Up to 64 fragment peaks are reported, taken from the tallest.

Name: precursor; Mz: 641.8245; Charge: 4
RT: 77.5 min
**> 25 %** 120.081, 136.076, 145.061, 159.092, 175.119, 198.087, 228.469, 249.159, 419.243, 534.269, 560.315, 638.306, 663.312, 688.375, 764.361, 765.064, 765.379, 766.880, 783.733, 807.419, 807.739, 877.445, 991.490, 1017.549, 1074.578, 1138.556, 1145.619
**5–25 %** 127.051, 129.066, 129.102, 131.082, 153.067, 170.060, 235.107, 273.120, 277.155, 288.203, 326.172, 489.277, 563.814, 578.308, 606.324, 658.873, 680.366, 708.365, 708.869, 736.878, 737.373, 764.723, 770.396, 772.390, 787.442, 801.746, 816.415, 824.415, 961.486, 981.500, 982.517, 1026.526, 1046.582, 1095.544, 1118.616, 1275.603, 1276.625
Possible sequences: {"GSAGPMRLYVGSLHFNITEDMLR": "99%"}
Modifications: none | Chemical formula: C112H178N32O33S2 | Calculated mass: 2563.2675 Da | Backbone bonds with an ion: 16 of 22 | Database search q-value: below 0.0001 | From protein: RNA-binding protein 39 (RBM39, Q14498) | Precursor neutral mass: 2563.269 Da
Peak annotations:
120.081 Imm-F
127.051 b2-H2O
129.066 AG internal
136.076 Imm-Y
145.061 b2
175.119 y1
198.087 b3-H2O
249.159 LY-CO internal
273.120 b4
277.155 LY internal
288.203 y2
419.243 y3
534.269 y4
638.306 y10(2+)
663.312 y5
764.361 y6
764.723 y19(3+)
765.064 y19(3+) M+1
766.880 y13(2+)
770.396 b8
783.733 y20(3+)
807.419 y21(3+)
816.415 y14(2+)
877.445 y7
991.490 y8
1138.556 y9
1275.603 y10

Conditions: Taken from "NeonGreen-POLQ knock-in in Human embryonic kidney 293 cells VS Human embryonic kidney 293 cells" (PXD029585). Sample origin: Homo sapiens. Experimental condition: strain: HEK-293T; material: nuclear extract; extract: mNeonGreen-Trap immunoprecipitation. Proteolytic enzyme: trypsin. Instrument: Orbitrap Exploris 480; fragmentation: HCD.